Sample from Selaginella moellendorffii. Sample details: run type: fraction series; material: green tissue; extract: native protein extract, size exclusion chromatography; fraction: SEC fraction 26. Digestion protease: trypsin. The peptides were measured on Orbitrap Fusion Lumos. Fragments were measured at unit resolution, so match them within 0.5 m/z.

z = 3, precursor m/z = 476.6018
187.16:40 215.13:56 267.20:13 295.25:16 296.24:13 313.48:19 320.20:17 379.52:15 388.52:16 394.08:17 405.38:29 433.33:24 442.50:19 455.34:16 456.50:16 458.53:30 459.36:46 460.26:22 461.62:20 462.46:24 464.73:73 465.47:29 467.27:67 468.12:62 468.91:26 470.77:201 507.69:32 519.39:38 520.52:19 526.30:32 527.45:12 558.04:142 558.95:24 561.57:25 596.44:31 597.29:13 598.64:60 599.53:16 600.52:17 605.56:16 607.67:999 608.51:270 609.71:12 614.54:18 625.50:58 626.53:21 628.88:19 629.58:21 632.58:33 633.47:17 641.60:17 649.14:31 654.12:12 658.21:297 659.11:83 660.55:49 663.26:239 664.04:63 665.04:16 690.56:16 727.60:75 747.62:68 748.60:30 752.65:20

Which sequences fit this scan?
1) LTVTW(diox)GIVEHLK (prob. 0.90)

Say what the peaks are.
[(526.30, "y4"), (625.50, "y5"), (558.04, "y9++"), (607.67, "y10++"), (658.21, "y11++"), (215.13, "b2"), (187.16, "a2"), (470.77, "precursor-H2O+++"), (527.45, "y4 isotope"), (626.53, "y5 isotope")]

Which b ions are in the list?
b2.